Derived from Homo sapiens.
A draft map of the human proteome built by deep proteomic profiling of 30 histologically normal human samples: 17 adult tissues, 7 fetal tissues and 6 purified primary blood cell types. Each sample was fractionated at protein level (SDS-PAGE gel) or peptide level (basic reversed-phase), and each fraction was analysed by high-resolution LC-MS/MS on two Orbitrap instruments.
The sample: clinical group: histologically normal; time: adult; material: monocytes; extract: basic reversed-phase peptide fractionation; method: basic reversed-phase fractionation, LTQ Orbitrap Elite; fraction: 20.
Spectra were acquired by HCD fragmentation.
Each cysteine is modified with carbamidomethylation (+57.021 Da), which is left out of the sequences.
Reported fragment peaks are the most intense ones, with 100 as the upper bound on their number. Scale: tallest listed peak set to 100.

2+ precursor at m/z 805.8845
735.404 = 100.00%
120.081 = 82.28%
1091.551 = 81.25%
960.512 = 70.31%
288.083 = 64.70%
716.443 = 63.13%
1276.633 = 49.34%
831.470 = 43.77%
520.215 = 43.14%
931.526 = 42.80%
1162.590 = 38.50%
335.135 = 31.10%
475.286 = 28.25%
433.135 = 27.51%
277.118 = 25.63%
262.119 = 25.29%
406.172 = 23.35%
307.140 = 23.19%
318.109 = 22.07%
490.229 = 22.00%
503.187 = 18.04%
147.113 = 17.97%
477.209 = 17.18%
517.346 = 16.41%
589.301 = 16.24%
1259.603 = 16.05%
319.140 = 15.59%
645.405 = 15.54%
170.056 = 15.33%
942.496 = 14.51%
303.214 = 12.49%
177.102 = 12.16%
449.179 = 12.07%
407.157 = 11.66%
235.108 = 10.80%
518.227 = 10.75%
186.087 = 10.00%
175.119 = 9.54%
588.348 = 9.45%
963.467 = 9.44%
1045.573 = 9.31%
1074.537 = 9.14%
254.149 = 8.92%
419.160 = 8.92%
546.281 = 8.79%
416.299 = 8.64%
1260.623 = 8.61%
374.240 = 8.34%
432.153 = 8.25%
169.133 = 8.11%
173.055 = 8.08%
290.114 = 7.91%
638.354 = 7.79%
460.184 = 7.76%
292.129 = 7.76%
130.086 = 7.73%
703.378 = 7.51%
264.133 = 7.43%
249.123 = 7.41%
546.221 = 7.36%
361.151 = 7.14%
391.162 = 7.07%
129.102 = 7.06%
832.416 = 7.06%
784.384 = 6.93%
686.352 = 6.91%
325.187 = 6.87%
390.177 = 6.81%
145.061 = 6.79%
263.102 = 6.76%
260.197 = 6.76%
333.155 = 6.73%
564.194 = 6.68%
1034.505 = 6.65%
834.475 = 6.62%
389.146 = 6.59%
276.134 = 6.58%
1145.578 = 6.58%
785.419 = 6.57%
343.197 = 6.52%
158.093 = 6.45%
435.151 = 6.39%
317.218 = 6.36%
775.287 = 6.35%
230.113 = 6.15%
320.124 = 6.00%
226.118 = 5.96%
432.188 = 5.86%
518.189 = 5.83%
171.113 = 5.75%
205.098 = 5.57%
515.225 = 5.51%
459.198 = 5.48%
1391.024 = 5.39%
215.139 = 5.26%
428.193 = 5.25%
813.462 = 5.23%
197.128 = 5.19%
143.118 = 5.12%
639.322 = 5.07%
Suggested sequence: [Carbamyl]-SGFNAMEDAQTLRK (99%)
Calculated monoisotopic mass: 1609.7519 Da | Precursor mass error: +1.6 ppm | Bonds covered: 11 of 13 | Source protein: Annexin A4 (ANXA4, P09525) | Location: 12-25
Fragment assignments:
  120.081 F immonium
  129.102 y(1)-H2O
  130.086 y(1)-NH3
  147.113 y(1)
  158.093 NA-CO internal
  170.056 b(2)-H2O
  177.102 GF-CO internal
  186.087 NA internal
  197.128 TL-H2O internal
  205.098 GF internal
  215.139 TL internal
  230.113 QT internal
  262.119 FN internal
  303.214 y(2)
  307.140 a(3)
  319.140 GFN internal
  325.187 QTL-H2O internal
  333.155 FNA internal
  335.135 b(3)
  343.197 QTL internal
  390.177 GFNA internal
  416.299 y(3)
  432.153 b(4)-NH3
  449.179 b(4)
  503.187 b(5)-NH3
  517.346 y(4)
  520.215 b(5)
  546.281 y(9)++
  645.405 y(5)
  716.443 y(6)
  813.462 y(7)-H2O
  831.470 y(7)
  942.496 y(8)-H2O
  960.512 y(8)
  1091.551 y(9)
  1162.590 y(10)
  1259.603 y(11)-NH3
  1276.633 y(11)